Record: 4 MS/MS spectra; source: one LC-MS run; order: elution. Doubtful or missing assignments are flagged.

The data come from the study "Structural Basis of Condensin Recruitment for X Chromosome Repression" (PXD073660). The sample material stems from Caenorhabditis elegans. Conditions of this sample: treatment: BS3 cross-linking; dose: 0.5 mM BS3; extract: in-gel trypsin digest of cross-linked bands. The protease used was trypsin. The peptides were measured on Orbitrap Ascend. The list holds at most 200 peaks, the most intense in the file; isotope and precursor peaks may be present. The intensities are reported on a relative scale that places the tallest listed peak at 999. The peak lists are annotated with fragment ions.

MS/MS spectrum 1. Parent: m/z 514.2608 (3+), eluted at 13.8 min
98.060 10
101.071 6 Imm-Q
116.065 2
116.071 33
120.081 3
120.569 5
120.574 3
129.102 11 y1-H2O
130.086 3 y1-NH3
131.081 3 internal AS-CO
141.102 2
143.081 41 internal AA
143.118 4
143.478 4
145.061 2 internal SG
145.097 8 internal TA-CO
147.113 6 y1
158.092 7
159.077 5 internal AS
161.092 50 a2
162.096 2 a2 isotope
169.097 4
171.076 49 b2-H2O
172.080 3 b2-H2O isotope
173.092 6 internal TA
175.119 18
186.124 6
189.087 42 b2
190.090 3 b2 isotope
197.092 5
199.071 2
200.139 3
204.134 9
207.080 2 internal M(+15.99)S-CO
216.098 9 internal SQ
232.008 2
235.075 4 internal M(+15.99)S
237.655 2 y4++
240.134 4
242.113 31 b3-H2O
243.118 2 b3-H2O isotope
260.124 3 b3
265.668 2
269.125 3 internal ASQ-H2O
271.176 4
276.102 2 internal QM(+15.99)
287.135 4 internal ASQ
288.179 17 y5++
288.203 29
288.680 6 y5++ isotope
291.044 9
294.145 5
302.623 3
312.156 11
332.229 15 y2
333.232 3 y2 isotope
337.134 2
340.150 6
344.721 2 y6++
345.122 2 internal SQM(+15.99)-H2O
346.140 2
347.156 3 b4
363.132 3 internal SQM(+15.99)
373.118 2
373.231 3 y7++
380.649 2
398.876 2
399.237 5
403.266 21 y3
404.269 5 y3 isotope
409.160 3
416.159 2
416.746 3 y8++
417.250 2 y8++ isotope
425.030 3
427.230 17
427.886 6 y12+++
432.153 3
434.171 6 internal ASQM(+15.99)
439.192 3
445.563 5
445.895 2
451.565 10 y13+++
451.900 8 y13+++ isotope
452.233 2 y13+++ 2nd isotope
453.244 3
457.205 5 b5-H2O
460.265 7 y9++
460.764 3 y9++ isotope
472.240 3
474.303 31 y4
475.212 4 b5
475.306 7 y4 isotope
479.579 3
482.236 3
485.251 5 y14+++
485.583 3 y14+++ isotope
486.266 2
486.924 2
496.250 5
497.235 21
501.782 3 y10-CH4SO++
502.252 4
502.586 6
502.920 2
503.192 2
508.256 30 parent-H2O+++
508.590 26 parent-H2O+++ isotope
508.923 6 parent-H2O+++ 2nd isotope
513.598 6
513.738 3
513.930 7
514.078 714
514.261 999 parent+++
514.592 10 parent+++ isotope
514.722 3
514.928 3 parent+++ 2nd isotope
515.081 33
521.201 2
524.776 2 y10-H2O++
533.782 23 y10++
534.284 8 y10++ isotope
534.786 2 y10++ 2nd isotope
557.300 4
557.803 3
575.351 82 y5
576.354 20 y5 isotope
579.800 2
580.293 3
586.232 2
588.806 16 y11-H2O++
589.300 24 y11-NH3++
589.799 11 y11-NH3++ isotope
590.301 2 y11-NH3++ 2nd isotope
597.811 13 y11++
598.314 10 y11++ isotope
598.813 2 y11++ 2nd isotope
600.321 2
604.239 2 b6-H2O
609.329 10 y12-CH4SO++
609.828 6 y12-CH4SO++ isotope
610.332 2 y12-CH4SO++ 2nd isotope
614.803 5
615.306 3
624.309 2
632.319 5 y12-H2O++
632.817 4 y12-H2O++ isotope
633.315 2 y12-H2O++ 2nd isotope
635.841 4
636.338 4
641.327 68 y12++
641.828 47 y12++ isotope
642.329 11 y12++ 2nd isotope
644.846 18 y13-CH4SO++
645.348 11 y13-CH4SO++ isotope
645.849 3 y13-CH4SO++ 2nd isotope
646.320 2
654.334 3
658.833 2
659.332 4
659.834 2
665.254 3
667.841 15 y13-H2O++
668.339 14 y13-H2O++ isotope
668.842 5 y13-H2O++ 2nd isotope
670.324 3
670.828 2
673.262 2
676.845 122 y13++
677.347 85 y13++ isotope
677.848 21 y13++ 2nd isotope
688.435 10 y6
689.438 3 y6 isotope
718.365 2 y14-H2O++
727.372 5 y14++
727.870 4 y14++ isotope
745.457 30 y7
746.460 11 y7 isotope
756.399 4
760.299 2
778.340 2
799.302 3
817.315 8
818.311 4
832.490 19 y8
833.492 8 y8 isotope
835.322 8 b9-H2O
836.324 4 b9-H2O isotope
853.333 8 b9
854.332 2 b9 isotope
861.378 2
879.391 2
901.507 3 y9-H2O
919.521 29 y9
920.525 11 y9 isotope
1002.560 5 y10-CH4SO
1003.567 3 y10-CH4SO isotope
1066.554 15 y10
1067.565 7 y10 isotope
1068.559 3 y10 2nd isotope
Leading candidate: STASQM(+15.99)SSGITAAK(+57.02)K
Conf.: favoured, 75%
Alternatives: something else (outside chance, 25%)

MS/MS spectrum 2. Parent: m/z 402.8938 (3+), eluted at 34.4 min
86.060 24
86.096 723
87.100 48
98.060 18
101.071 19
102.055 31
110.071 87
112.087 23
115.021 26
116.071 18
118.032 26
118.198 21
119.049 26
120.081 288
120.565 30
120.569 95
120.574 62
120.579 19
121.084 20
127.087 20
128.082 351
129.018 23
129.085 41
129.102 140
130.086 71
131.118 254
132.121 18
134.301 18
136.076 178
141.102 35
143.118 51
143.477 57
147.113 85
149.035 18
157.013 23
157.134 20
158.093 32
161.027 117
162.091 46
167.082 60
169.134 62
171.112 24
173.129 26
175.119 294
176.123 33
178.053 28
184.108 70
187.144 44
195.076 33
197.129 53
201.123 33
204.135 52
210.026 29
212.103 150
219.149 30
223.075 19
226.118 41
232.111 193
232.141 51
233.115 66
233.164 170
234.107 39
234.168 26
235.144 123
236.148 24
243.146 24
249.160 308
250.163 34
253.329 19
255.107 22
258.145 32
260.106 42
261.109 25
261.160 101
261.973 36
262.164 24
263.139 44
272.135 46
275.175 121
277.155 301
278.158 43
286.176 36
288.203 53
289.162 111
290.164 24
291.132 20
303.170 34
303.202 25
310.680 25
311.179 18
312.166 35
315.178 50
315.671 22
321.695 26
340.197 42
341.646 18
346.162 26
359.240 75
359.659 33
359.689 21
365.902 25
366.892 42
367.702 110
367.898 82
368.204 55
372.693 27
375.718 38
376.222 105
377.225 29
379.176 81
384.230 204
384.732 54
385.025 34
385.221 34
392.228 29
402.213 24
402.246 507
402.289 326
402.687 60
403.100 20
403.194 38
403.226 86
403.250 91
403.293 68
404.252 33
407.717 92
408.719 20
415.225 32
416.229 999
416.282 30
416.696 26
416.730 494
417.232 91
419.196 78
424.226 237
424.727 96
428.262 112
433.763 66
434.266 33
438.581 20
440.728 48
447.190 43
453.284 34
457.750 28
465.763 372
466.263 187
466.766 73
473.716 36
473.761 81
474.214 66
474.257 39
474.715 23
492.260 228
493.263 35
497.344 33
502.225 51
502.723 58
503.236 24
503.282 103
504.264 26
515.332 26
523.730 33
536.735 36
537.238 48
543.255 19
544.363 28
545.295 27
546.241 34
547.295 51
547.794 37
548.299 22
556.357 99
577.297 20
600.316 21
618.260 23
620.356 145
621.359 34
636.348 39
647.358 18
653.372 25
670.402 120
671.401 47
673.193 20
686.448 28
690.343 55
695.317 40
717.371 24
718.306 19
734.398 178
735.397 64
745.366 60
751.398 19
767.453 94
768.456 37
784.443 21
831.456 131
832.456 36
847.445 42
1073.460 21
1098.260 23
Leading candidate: none found

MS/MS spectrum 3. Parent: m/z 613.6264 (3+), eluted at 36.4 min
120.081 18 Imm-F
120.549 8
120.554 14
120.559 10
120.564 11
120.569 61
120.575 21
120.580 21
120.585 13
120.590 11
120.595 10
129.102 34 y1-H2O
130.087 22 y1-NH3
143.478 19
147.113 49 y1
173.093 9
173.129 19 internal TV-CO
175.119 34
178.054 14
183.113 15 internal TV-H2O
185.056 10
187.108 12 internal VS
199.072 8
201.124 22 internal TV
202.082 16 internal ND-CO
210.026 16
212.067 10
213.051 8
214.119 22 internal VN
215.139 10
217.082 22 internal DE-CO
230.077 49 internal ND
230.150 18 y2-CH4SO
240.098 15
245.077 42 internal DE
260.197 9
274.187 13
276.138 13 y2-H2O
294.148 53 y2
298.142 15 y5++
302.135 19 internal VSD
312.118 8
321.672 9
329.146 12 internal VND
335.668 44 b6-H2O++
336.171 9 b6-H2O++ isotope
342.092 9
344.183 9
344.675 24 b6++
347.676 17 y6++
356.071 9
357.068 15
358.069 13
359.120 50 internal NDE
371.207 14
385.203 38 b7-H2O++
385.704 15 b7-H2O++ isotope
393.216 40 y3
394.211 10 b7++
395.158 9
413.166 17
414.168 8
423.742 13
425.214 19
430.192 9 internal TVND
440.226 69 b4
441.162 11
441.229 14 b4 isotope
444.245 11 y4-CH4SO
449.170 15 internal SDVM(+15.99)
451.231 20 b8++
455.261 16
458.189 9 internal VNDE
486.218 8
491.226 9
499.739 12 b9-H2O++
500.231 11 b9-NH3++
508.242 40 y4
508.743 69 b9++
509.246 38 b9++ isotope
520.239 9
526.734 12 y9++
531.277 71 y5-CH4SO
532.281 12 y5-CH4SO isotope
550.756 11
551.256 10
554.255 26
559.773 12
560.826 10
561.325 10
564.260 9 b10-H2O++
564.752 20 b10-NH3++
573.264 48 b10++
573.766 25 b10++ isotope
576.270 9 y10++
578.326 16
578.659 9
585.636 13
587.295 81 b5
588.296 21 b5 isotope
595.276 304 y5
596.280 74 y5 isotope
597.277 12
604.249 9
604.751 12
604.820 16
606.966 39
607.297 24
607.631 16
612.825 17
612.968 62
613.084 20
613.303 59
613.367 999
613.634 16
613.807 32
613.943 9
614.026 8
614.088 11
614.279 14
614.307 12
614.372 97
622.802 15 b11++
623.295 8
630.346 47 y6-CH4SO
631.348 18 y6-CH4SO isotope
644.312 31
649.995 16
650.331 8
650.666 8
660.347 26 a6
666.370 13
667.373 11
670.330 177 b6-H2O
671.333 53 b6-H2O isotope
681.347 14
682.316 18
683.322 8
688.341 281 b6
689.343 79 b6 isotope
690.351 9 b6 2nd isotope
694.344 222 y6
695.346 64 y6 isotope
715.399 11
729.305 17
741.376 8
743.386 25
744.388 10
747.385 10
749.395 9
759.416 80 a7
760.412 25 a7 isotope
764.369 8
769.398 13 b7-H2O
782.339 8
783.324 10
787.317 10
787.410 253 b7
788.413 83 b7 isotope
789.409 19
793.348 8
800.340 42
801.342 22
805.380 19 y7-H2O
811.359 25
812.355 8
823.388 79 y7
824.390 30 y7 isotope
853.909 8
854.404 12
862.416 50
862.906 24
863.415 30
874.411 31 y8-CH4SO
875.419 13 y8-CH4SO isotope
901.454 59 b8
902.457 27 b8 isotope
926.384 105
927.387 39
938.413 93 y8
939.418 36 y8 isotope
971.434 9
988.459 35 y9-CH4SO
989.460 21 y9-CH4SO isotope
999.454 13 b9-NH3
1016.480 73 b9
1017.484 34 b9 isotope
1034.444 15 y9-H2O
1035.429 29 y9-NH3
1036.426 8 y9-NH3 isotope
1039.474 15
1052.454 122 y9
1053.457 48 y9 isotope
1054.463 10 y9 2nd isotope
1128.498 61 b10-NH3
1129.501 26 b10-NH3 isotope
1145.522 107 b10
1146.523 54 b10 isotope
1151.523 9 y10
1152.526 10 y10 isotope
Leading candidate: RPADFTVNDEVSDVM(+15.99)K
Conf.: secure, 99%
Precursor error: +3.1 ppm
Order not shown by the fragments: R1-D4

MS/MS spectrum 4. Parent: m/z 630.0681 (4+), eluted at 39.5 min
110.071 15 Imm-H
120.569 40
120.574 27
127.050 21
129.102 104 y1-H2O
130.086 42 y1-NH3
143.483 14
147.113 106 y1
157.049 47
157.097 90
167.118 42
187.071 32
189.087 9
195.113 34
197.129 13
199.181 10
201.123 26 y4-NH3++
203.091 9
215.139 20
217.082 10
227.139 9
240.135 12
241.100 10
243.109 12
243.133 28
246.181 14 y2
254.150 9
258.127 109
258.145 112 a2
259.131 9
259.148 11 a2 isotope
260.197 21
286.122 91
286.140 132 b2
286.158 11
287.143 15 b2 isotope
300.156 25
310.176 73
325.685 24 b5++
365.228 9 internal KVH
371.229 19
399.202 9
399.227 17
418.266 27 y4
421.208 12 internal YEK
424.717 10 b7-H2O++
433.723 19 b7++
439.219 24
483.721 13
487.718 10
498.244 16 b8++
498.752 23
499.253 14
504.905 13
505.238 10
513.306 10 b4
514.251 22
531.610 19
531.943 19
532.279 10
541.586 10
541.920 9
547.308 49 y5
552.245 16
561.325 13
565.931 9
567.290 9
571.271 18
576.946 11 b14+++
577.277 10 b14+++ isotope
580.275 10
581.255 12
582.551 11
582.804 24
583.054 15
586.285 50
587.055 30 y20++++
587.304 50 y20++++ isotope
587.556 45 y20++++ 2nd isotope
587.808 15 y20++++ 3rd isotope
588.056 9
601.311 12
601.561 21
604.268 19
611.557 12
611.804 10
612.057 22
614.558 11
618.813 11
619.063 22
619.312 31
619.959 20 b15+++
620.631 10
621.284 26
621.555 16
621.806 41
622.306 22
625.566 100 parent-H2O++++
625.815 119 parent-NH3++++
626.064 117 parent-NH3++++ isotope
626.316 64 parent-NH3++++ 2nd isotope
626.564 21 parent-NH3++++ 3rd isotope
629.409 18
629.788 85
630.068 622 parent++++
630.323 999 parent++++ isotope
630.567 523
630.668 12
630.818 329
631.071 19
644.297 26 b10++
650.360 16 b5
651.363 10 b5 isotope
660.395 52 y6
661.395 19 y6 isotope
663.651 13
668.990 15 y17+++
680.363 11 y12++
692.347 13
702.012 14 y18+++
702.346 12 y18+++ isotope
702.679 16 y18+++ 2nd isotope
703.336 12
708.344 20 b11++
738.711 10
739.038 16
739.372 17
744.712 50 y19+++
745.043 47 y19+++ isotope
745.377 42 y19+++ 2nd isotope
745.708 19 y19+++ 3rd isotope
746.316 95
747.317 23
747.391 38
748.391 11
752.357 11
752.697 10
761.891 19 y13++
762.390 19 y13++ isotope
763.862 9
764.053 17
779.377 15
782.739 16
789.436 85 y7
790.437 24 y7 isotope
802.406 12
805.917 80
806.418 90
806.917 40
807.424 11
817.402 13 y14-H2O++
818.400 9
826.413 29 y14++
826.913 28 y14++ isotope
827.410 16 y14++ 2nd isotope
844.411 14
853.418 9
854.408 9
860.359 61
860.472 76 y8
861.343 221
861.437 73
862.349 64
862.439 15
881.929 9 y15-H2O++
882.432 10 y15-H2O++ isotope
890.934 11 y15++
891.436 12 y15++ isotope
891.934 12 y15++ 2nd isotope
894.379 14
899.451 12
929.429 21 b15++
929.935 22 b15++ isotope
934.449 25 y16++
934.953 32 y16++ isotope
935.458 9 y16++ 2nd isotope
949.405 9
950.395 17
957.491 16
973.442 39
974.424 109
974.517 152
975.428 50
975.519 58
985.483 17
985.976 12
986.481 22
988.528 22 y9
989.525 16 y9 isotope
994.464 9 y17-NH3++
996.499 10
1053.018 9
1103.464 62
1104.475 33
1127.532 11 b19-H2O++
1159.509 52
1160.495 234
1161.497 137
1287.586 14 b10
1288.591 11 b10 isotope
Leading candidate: D(+57.02)LKVHSEEYEKNQAEIEATVK
Conf.: uncertain, 45%
Alternatives: (+57.02)-DLKVHSEEYEKNQAEIEATVK (outside chance, 20%); something else (outside chance, 35%)
Localization is not certain.